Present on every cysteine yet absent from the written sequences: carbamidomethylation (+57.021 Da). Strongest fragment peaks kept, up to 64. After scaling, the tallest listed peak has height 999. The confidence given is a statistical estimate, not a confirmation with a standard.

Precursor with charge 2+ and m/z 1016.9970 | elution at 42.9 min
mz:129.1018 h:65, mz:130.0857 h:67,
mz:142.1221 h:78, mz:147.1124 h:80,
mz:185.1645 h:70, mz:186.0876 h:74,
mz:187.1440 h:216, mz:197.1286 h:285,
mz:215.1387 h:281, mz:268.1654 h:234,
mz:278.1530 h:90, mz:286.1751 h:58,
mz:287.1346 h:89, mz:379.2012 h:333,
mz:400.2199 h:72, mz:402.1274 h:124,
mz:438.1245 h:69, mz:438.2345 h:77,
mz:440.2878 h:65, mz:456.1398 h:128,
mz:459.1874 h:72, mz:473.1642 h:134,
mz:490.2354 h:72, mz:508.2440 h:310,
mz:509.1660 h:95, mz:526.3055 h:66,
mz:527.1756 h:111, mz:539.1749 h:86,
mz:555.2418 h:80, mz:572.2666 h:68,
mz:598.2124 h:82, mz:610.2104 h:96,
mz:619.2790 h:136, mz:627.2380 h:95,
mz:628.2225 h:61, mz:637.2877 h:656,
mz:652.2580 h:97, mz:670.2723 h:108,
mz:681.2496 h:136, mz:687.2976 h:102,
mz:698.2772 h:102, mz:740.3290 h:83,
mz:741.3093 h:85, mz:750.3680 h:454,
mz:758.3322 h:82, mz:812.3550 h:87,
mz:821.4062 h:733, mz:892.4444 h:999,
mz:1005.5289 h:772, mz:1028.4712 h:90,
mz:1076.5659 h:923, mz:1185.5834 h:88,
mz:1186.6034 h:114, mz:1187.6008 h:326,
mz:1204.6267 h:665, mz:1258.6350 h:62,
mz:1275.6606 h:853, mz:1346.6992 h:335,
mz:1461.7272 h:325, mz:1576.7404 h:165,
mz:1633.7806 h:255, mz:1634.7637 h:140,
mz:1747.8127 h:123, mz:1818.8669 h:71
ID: ITANGDDAAQALAAIEETMK (99%)
Mods: none
Chemical formula: C84H141N23O33S
Precursor mass error: +0.6 ppm
Share of listed intensity explained: 85%
Cleavages seen: 18 of 19
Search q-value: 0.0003
Order not fixed by the main ion series: I1-T2
Peak identities:
- y8, 892.4444
- y10, 1076.5659
- y12, 1275.6606
- y9, 1005.5289
- y7, 821.4062
- y11, 1204.6267
- y5, 637.2877
- y6, 750.3680
- y13, 1346.6992
- y3, 379.2012
- y11-NH3, 1187.6008
- y14, 1461.7272
- y4, 508.2440
- b2-H2O, 197.1286
- b2, 215.1387
- y16, 1633.7806
- b3-H2O, 268.1654
- a2, 187.1440
- y15, 1576.7404
- y5-H2O, 619.2790
- int. NGDD, 402.1274
- y17, 1747.8127
- y11-H2O, 1186.6034
- b7-NH3, 670.2723
- b7, 687.2976
- y2, 278.1530
- b11, 1028.4712
- int. TAN, 287.1346
- b8-NH3, 741.3093
- b8-H2O, 740.3290
- b8, 758.3322
- y1, 147.1124
- b6-NH3, 555.2418
- int. AN, 186.0876
- y4-H2O, 490.2354
- b4, 400.2199
- y18, 1818.8669
- b6, 572.2666
- y1-NH3, 130.0857
- y1-H2O, 129.1018
- y12-NH3, 1258.6350
- b3, 286.1751

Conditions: Peptides were generated by digestion with trypsin. The instrument was Q Exactive HF, and the fragmentation method was HCD.